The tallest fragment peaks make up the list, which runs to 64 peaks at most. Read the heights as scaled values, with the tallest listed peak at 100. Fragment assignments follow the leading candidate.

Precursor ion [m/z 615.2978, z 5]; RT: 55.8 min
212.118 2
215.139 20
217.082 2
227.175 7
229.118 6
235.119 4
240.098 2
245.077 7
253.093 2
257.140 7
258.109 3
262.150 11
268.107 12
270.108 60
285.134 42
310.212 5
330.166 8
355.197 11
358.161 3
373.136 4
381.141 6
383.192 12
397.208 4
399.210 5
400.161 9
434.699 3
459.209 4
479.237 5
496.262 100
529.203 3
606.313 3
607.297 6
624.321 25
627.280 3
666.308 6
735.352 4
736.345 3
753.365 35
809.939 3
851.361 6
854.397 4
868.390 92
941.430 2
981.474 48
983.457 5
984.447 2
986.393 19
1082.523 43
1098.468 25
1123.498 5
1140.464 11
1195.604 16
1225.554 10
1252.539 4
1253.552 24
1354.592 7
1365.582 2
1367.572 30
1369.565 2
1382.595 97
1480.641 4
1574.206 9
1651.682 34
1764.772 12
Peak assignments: y2 +SR 262.15; y3 +H 399.21; y4 +P 496.26; y5 +Q 624.32; y6 +E 753.37; y7 +D 868.39; y7^2 434.70; y8 +L 981.47; y9 +T 1082.52; y10 +I 1195.60; b2 +FH 285.13; b3 +D 400.16; b4 +E 529.20; b8 986.39; b10 +PG 1140.46; b11 +L 1253.55; b11^2 627.28; b12 +E 1382.60; b15 +PGD 1651.68; b16 +L 1764.77; y4-NH3 479.24; y5-H2O 606.31; y5-NH3 607.30; y6-H2O 735.35; y7-NH3 851.36; a2 257.14; a11 1225.55; a12 1354.59; int. IT 215.14; int. DE-CO 217.08; int. LI 227.18; int. DL 229.12; int. PH 235.12; int. EQ-H2O 240.10; int. DE 245.08; int. HD 253.09; int. EQ 258.11; int. PGD 270.11; int. TLD 330.17; int. LDE 358.16; int. DEQ 373.14; int. PGDL 383.19; int. EPGL 397.21; int. TLDE 459.21
Best match: FHDEGDREPGLEPGDLIITLDEQPHSR [0.99]
Modifications: none; Elemental formula: C132H202N38O47; Theoretical neutral mass: 3071.4585 Da; Cleavages seen: 18 of 26; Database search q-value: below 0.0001; From protein: Putative hsp40, subfamily A, members 1,2,4 (G4V805); Species: Schistosoma mansoni; Residues whose order the peaks leave open: F1-H2, G5-E8, P9-G10, P13-D15, S26-R27

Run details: Organism(s): Schistosoma mansoni. Sample details: material: esophageal fragment; time: adult, 45 days after mouse infection. The proteins had been digested by trypsin.